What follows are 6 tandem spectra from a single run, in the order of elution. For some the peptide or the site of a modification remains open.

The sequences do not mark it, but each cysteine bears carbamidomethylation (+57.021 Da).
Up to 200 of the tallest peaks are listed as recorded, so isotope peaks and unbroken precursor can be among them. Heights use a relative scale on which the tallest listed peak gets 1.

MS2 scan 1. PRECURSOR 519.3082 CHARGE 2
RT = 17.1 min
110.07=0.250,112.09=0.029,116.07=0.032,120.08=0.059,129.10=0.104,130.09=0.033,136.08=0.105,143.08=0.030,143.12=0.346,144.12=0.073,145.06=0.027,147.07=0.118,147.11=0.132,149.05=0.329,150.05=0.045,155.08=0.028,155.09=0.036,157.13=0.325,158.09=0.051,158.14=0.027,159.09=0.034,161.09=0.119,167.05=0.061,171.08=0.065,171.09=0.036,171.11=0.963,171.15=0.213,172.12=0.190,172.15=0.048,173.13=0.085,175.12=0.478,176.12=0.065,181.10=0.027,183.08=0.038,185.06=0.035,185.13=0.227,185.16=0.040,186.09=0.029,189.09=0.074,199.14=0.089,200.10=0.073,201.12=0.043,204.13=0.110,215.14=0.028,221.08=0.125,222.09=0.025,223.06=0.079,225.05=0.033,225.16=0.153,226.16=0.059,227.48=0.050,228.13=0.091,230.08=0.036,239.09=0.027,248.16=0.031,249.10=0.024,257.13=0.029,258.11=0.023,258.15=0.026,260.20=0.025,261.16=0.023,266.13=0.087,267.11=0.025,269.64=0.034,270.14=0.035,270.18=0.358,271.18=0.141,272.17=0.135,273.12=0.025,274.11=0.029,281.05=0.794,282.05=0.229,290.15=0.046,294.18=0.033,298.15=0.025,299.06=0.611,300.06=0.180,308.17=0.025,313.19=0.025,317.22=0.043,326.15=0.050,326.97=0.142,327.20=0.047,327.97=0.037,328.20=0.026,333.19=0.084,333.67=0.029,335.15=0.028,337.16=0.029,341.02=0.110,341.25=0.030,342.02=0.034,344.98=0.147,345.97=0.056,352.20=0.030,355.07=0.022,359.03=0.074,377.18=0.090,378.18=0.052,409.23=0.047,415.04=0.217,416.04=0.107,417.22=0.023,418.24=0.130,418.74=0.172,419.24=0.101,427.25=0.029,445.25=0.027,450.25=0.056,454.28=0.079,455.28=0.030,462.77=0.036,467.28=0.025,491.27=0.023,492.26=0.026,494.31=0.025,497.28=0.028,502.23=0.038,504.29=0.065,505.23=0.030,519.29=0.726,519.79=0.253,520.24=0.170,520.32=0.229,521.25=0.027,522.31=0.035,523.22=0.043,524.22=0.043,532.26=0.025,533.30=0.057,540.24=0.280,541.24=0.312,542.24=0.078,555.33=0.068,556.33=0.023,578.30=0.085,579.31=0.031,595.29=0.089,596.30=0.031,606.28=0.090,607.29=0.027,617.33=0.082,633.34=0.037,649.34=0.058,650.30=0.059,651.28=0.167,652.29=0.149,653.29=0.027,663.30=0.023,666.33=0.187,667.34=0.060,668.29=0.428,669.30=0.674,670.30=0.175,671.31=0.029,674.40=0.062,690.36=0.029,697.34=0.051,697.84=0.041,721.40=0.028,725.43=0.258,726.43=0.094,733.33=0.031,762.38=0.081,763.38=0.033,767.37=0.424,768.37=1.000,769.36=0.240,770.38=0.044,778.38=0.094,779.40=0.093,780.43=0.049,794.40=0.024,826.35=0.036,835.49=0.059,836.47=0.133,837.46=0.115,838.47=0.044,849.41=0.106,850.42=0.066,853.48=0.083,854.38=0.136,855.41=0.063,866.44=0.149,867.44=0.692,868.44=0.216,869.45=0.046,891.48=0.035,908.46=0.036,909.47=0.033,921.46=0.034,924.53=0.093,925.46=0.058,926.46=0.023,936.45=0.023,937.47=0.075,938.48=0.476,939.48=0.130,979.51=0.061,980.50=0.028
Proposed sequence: LAQGLTHLGK (90%)
Mods: none
Chemical formula: C46H80N14O13
Protein match: 26S proteasome non-ATPase regulatory subunit 2 (PSMD2, P56701)
Order not fixed by the main ion series: G4-L5
Peak identities: {"110.07": "imm. H", "129.10": "y1-H2O", "130.09": "y1-NH3", "147.11": "y1", "157.13": "a2", "158.14": "a2+i", "185.13": "b2", "204.13": "y2", "313.19": "b3", "317.22": "y3", "352.20": "b4-H2O", "418.24": "y8-H2O(2+)", "418.74": "y8-NH3(2+)", "419.24": "y8-NH3(2+)+i", "427.25": "y8(2+)", "454.28": "y4", "455.28": "y4+i", "462.77": "y9(2+)", "555.33": "y5", "556.33": "y5+i", "721.40": "b7", "725.43": "y7", "726.43": "y7+i", "836.47": "y8-NH3", "853.48": "y8", "924.53": "y9"}
Probably mixed in: HQALQAEIAGHEPR (3+, m/z 519.60): y1 175.12, b2 266.13, y2 272.17, b4 450.25, b5 578.30, y5 595.29, b6 649.34, y6 666.33, y8 908.46

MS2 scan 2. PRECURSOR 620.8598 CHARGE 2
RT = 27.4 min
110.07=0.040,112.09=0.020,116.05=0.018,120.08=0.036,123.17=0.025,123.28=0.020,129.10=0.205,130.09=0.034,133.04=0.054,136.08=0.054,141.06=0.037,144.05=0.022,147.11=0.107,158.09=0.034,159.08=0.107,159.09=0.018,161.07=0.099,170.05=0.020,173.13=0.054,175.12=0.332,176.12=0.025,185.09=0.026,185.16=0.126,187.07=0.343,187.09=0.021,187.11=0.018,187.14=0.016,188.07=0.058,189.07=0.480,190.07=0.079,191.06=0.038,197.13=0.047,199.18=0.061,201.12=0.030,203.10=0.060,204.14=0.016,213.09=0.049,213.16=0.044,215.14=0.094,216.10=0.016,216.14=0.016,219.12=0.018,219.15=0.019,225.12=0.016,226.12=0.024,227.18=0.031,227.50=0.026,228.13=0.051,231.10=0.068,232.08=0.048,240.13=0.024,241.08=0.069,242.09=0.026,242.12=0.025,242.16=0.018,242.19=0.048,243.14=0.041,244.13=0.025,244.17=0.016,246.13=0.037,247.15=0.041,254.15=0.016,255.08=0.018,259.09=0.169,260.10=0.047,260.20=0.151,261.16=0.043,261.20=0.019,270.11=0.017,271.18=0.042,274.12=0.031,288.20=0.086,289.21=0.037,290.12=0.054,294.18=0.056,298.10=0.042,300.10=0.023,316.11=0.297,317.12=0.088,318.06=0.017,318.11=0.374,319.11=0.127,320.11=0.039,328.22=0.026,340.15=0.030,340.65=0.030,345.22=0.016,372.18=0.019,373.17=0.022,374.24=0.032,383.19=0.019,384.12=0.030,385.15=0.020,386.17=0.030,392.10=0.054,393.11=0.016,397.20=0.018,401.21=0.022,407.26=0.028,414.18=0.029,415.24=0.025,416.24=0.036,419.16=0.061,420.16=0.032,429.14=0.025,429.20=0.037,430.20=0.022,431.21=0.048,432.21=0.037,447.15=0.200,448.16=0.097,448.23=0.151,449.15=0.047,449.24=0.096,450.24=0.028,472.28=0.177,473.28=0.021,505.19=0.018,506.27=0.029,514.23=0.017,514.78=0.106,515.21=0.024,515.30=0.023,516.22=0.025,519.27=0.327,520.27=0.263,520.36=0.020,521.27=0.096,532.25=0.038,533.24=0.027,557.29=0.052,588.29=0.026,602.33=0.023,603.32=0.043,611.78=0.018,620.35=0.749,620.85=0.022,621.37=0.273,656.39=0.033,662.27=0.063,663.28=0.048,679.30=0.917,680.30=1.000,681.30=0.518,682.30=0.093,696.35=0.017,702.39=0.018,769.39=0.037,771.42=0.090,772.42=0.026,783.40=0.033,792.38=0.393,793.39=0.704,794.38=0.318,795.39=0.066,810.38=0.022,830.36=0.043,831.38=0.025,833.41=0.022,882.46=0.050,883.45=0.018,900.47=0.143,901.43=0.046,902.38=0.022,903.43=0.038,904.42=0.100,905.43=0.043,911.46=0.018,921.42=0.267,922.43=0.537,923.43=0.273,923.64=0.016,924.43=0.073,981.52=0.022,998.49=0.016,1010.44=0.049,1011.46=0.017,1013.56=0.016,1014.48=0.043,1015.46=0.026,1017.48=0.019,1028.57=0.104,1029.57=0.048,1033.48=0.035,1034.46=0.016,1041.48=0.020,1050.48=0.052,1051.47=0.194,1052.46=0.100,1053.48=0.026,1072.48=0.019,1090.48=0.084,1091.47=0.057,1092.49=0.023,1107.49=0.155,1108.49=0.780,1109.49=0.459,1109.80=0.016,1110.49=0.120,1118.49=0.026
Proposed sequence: VLKEDALPDLK (90%)
Mods: none
Chemical formula: C56H97N13O18
Protein match: Basigin (BSG, A0AAA9SSZ2)
Order not fixed by the main ion series: V1-L2, D5-L7, P8-D9
Peak identities: {"129.10": "y1-H2O", "130.09": "y1-NH3", "147.11": "y1", "185.16": "a2", "213.16": "b2", "242.19": "y2-H2O", "260.20": "y2", "261.20": "y2+i", "472.28": "y4", "473.28": "y4+i", "506.27": "y9-NH3(2+)", "514.78": "y9(2+)", "771.42": "y7", "772.42": "y7+i", "882.46": "y8-H2O", "900.47": "y8", "981.52": "b9", "1028.57": "y9", "1029.57": "y9+i"}
Probably mixed in: MGEEICACIR (2+, m/z 619.77): y1 175.12, b2 189.07, y2 288.20, b3 318.11, b4 447.15, y3 448.23, y4 519.27, y5 679.30, y6 792.38, y7 921.42, y9 1107.49

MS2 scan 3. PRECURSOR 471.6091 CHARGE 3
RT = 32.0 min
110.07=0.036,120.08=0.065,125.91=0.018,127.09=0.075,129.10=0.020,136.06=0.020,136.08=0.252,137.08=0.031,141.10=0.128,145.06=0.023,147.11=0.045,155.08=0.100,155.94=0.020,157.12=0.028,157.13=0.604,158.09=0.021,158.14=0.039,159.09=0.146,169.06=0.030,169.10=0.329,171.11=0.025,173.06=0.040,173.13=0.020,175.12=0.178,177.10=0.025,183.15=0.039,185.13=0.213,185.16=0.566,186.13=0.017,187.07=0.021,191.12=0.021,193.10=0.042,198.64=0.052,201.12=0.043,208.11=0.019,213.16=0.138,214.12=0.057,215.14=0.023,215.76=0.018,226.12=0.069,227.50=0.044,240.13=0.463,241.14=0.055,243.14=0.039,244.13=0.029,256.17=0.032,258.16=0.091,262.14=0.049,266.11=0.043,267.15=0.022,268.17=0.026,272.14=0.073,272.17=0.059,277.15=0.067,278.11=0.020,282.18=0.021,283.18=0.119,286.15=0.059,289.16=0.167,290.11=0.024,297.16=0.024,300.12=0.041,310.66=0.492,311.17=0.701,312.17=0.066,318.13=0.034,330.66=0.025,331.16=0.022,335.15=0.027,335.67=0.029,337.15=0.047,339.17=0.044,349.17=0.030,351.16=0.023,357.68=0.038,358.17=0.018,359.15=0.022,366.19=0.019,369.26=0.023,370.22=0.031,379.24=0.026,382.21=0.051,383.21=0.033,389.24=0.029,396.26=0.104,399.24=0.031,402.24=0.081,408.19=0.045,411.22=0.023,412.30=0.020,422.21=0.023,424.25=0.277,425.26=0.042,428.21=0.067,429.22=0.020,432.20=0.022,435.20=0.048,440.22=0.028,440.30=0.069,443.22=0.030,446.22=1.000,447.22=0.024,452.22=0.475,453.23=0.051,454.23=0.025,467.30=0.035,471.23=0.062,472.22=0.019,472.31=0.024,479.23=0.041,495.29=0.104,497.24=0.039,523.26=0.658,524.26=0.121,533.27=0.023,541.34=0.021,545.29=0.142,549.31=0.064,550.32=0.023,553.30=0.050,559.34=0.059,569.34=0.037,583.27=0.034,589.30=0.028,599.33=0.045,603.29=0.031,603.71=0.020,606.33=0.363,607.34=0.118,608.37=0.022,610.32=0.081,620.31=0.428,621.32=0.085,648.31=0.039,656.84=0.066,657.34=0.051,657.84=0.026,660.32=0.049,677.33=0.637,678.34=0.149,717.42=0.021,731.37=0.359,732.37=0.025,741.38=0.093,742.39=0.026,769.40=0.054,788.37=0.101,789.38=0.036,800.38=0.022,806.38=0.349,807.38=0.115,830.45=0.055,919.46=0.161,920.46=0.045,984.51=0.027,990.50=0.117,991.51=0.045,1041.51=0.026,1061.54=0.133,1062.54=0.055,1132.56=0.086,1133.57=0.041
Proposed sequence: none found
Several fragments fit a peptide of similar m/z: LVWVPSDK (2+, m/z 472.27): y1 147.11, b2 213.16, y2 262.14, y3 349.17, b3 399.24, y4 446.22, y5 545.29, y6 731.37

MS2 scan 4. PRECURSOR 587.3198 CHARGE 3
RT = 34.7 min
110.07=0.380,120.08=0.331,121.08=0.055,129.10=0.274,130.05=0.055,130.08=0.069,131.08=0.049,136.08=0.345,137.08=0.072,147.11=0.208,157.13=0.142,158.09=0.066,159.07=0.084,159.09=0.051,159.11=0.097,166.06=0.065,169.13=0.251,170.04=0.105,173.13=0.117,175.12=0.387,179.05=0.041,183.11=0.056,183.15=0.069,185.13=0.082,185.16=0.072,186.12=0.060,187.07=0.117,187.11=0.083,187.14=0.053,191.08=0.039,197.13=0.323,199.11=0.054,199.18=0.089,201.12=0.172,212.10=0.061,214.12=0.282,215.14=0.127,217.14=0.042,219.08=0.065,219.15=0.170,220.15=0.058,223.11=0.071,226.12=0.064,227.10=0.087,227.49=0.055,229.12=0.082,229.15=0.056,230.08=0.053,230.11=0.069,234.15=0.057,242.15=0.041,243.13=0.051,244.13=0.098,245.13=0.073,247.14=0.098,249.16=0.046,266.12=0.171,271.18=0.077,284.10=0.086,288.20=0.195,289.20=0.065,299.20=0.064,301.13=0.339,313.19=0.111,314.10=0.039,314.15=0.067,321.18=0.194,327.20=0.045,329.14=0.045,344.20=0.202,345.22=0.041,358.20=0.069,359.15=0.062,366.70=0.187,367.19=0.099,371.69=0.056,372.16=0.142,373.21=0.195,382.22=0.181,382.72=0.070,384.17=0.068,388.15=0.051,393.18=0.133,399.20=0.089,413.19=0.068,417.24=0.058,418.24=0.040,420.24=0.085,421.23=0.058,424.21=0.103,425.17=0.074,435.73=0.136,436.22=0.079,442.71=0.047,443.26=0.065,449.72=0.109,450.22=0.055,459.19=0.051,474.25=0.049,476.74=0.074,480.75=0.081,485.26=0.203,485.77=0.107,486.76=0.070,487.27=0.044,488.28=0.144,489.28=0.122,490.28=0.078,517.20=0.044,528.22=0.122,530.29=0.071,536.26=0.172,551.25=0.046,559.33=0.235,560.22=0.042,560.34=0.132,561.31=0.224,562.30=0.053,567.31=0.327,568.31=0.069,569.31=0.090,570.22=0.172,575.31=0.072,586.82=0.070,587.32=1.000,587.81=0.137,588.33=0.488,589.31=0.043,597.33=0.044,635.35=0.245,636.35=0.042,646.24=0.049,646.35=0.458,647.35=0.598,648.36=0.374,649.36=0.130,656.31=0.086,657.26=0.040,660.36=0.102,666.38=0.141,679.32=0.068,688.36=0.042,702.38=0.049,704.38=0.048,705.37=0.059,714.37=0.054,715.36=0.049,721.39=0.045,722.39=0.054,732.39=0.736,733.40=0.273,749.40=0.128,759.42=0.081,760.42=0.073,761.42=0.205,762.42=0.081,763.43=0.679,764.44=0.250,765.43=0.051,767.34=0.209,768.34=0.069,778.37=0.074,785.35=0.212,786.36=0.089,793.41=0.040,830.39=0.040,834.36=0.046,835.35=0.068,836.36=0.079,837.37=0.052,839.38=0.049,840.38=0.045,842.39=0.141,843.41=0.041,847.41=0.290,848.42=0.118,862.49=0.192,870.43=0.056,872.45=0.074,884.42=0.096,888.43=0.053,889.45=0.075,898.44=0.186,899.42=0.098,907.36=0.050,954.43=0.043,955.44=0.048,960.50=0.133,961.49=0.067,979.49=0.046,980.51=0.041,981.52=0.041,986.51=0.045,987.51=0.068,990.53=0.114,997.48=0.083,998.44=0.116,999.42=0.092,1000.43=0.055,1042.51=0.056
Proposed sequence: AGHFDKEIVPVFVSSK (99%)
Mods: none
Chemical formula: C82H126N20O23
Protein match: Acetyl-CoA acetyltransferase 2 (ACAT2, Q17QI3)
Order not fixed by the main ion series: A1-H3
Peak identities: {"110.07": "imm. H", "120.08": "imm. F", "121.08": "imm. F+i", "129.10": "y1-H2O", "130.08": "y1-NH3", "147.11": "y1", "234.15": "y2", "266.12": "b3", "321.18": "y3", "344.20": "int PVF", "373.21": "y7-H2O(2+)", "382.22": "y7(2+)", "384.17": "b7-H2O(2+)", "393.18": "b7(2+)", "413.19": "b4", "420.24": "y4", "443.26": "int VPVF", "449.72": "b8(2+)", "450.22": "b8(2+)+i", "528.22": "b5", "567.31": "y5", "587.32": "precursor(3+)", "656.31": "b6", "666.38": "y6", "763.43": "y7", "764.44": "y7+i", "767.34": "b7-H2O", "768.34": "b7-H2O+i", "785.35": "b7", "786.36": "b7+i", "898.44": "b8", "979.49": "b9-H2O"}

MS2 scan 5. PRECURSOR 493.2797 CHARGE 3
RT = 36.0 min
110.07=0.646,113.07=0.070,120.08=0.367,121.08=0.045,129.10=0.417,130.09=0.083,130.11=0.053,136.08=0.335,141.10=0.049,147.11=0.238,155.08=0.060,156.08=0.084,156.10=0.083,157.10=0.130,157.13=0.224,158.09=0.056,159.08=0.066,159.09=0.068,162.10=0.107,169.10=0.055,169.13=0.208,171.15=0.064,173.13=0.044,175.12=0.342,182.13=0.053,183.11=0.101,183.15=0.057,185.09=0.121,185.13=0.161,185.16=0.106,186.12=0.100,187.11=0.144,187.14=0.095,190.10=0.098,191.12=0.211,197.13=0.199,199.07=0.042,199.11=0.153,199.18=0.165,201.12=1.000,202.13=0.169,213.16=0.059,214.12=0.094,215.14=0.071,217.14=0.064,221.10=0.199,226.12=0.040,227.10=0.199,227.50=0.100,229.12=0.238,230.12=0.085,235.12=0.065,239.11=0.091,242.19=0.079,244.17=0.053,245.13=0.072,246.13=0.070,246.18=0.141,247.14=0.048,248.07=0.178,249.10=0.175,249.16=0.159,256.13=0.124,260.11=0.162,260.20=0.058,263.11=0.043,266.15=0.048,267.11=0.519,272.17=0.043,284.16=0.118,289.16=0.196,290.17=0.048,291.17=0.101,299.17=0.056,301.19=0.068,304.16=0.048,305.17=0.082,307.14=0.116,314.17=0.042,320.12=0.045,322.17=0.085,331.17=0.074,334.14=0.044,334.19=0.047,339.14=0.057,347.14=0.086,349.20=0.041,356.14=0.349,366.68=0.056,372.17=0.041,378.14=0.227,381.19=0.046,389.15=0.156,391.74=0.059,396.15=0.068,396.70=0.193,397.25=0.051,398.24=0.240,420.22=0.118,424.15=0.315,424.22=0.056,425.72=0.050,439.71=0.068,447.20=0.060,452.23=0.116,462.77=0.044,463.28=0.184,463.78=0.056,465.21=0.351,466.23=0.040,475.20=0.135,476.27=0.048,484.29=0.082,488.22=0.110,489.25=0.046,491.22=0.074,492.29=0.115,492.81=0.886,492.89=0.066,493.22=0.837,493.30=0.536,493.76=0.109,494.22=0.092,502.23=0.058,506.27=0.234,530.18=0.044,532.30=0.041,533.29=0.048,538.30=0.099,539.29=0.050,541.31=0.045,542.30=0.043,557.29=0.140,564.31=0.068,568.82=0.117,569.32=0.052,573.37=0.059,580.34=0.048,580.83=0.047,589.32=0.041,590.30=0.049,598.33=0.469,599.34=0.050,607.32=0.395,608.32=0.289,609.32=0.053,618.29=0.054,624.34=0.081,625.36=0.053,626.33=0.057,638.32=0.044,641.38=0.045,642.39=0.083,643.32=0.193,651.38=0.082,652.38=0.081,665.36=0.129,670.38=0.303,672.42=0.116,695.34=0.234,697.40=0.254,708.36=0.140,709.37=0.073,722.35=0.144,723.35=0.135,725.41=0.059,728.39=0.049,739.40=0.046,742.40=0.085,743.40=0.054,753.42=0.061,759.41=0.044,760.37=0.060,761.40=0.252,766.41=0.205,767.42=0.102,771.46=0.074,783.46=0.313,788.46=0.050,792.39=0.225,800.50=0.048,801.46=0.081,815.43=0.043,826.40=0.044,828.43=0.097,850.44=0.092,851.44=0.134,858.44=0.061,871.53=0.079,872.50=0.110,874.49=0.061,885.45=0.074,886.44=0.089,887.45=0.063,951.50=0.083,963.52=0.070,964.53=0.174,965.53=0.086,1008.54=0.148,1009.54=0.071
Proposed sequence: LDIKGPEVDIPGPK (90%)
Mods: none
Chemical formula: C67H112N16O21
Protein match: AHNAK nucleoprotein (AHNAK, A0A3Q1NE82)
Order not fixed by the main ion series: L1-D2, P6-E7, V8-I10
Peak identities: {"129.10": "y1-H2O", "130.09": "y1-NH3", "130.11": "y1-H2O+i", "147.11": "y1", "201.12": "a2", "202.13": "a2+i", "229.12": "b2", "230.12": "b2+i", "244.17": "y2", "284.16": "y3-NH3", "301.19": "y3", "305.17": "y6-NH3(2+)", "398.24": "y4", "476.27": "y9(2+)", "532.30": "b10-NH3(2+)", "568.82": "y11(2+)", "569.32": "y11(2+)+i", "589.32": "b11(2+)", "625.36": "y12(2+)", "753.42": "b7", "1008.54": "y10", "1009.54": "y10+i"}
Probably mixed in: KGLEELLVGGSHLK (3+, m/z 493.96): b2 186.12, y2 260.20, y4 484.29, y5 541.31, b5 557.29, y6 598.33, b6 670.38, y7 697.40, b7 783.46

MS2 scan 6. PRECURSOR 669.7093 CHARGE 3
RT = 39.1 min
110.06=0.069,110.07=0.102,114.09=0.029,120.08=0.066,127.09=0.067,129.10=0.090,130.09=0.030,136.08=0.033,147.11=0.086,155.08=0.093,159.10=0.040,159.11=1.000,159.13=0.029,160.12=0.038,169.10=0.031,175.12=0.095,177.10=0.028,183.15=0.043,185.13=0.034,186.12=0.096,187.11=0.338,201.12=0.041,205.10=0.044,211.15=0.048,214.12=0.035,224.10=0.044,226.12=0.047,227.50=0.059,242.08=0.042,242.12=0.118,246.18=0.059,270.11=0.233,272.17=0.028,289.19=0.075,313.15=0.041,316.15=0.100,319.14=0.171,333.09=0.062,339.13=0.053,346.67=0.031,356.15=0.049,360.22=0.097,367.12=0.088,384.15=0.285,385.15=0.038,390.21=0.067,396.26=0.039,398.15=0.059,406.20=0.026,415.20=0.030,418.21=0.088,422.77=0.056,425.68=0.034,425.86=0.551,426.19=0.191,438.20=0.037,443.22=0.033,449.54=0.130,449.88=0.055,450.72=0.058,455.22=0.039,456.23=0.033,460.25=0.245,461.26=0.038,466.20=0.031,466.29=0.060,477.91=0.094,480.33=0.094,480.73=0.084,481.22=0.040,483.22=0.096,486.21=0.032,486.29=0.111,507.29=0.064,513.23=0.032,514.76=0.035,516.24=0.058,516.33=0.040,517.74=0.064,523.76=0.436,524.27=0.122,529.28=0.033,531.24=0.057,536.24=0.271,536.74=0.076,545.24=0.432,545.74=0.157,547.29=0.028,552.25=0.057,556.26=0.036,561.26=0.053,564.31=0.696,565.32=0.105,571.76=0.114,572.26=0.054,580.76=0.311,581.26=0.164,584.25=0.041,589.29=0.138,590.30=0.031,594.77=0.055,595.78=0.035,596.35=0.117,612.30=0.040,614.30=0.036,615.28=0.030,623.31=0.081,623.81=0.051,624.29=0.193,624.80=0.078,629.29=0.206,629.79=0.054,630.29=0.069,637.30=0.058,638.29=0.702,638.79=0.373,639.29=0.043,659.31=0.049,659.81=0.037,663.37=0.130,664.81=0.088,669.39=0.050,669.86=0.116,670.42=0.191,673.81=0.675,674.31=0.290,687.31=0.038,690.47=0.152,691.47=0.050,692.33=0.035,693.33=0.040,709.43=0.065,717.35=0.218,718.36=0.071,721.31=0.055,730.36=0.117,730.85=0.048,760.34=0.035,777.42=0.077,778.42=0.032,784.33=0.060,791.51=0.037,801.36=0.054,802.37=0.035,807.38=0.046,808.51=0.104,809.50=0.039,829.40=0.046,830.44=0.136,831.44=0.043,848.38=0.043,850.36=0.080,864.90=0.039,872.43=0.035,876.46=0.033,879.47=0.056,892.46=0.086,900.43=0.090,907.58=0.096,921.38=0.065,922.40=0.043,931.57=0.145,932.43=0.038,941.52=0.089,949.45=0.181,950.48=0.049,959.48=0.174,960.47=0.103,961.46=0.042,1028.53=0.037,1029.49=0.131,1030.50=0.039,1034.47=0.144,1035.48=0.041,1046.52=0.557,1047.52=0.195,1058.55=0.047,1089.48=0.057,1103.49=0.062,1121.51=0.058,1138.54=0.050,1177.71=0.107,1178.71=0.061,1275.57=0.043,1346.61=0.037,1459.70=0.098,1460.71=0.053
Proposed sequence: LRPIPITASVEIQEPSTR (90%)
Mods: none
Chemical formula: C88H151N25O28
Protein match: Integrin alpha-6 (ITGA6, E1BFQ6)
Order not fixed by the main ion series: L1-I4, A8-S9, P15-T17
Peak identities: {"127.09": "b2-NH3(2+)", "175.12": "y1", "289.19": "b5(2+)", "396.26": "b7(2+)", "422.77": "b8-H2O(2+)", "443.22": "y4-NH3", "460.25": "y4", "461.26": "y4+i", "466.29": "b9-H2O(2+)", "480.33": "b4", "589.29": "y5", "590.30": "y5+i", "690.47": "b6", "691.47": "b6+i", "717.35": "y6", "718.36": "y6+i", "791.51": "b7", "830.44": "y7", "831.44": "y7+i", "931.57": "b9-H2O", "959.48": "y8", "1058.55": "y9", "1177.71": "b11", "1178.71": "b11+i"}

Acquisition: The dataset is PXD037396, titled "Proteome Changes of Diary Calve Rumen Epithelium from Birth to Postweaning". Sample source (organism): Bos taurus. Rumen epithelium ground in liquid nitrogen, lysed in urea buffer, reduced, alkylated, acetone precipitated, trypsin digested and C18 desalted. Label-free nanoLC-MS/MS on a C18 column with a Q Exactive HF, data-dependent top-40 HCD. The proteins underwent trypsin digestion. MS instrument: Q Exactive HF | fragmentation: HCD.